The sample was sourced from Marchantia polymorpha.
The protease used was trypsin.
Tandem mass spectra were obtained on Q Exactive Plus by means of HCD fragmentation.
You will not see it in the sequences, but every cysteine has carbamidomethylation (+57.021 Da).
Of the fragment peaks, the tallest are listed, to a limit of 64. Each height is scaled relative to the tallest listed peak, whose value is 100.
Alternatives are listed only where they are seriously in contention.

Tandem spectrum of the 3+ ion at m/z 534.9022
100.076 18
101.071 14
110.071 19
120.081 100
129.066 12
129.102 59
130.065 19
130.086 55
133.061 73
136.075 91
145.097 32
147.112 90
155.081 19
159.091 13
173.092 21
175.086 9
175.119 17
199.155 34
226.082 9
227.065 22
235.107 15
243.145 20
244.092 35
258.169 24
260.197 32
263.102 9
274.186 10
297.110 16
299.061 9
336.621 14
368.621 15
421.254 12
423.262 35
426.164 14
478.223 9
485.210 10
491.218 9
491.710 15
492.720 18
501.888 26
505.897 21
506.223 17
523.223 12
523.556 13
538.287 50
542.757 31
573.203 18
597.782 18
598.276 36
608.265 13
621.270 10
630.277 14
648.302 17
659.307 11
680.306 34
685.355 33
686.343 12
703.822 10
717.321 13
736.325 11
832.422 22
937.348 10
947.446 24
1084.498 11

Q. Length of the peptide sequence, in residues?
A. It has 12 residues.

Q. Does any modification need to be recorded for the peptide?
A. Yes, specifically oxidation on M3.

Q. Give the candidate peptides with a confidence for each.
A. DQM(ox)QHDFFDYLK
Estimated probability: 99%
Other possibilities: none

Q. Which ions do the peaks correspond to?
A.
Q immonium: 101.071
H immonium: 110.071
F immonium: 120.081
y1-18: 129.102
y1-17: 130.086
Y immonium: 136.075
y1: 147.112
b2-18: 226.082
b2-17: 227.065
internal DF-28: 235.107
b2: 244.092
y2: 260.197
internal DF: 263.102
y3: 423.262
internal FDY: 426.164
y4: 538.287
y8^2: 542.757
y9-18^2: 597.782
y9-17^2: 598.276
y10-64^2: 648.302
y10^2: 680.306
y5: 685.355
y6: 832.422
y7: 947.446
y8: 1084.498

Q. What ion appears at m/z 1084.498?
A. m/z 1084.498, ion y8, the last 8 residues (HDFFDYLK), charge 1+.

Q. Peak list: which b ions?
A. b2.

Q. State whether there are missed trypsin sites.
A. There are none.

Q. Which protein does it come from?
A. SAM-dependent MTase RsmB/NOP-type domain-containing protein (Mp_3g05200, A0AAF6AXL6), residues 102 to 113; the same sequence is also encoded elsewhere (other genes: 1).